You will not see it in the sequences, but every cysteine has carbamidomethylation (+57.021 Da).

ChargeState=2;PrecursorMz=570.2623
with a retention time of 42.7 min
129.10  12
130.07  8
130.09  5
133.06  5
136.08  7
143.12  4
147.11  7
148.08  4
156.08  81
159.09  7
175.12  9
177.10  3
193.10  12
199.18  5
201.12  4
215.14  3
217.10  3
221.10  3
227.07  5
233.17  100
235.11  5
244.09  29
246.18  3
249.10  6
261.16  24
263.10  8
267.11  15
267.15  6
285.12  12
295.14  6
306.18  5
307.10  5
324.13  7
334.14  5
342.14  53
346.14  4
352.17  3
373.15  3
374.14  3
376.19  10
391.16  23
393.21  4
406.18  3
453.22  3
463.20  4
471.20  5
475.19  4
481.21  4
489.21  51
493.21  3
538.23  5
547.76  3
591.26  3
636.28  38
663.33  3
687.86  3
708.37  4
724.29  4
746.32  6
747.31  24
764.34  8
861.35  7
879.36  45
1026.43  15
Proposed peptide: LFDQFFGEH
Conf.: 0.99
Modified residues: none | Molecular formula: C55H70N12O15 | Calculated mass: 1138.5084 Da | Intensity explained: 77% | From protein: Alpha-crystallin B chain (CRYAB, P02511) | Location: 23-31 | Stretches of unproven order: none
Marked peaks: {"y1": 156.08, "a2": 233.17, "internal FD-CO": 235.11, "internal DQ": 244.09, "b2": 261.16, "internal FD": 263.10, "y2-H2O": 267.11, "internal FF-CO": 267.15, "y2": 285.12, "internal FF": 295.14, "y3-H2O": 324.13, "internal FGE": 334.14, "y3": 342.14, "internal FFG": 352.17, "b3": 376.19, "internal FDQ": 391.16, "y4-H2O": 471.20, "internal FFGE": 481.21, "y4": 489.21, "internal FDQF": 538.23, "y5": 636.28, "y6-H2O": 746.32, "y6-NH3": 747.31, "y6": 764.34, "y7-H2O": 861.35, "y7": 879.36, "y8": 1026.43}

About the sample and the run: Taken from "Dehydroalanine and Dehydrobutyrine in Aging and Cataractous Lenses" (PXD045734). The origin of the sample is Homo sapiens. The peptides come from proteins digested with trypsin. Mass spectrometer: Q Exactive. Fragmentation method: HCD.